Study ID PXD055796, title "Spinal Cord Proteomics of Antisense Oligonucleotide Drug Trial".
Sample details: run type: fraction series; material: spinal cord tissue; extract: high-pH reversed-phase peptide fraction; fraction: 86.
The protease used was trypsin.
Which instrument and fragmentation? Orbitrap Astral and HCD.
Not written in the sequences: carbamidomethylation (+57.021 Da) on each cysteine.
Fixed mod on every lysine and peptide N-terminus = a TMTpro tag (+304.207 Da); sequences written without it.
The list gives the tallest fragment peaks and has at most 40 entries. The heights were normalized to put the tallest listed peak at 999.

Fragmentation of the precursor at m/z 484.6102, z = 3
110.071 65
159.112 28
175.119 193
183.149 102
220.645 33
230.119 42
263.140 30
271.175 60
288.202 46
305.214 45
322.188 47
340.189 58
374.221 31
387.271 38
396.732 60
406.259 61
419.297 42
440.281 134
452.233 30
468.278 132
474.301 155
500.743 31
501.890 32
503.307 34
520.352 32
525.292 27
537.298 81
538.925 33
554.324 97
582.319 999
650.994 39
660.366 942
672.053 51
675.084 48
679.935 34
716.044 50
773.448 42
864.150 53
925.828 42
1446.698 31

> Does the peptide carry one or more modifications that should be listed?
No, none.

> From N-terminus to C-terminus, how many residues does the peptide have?
Length: 10 residues.

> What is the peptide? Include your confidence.
YNPIGESVLR
Posterior probability: 99%

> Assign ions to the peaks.
175.119 is y_1; 271.175 is y_2-NH3; 288.202 is y_2; 305.214 is intact tag; 387.271 is y_3; 440.281 is a_1; 468.278 is b_1; 474.301 is y_4; 554.324 is a_2; 582.319 is b_2; 660.366 is y_6; 773.448 is y_7

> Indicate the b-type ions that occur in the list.
b1 and b2.

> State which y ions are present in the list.
y1, y2, y3, y4, y6 and y7.

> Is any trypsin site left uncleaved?
No site was missed.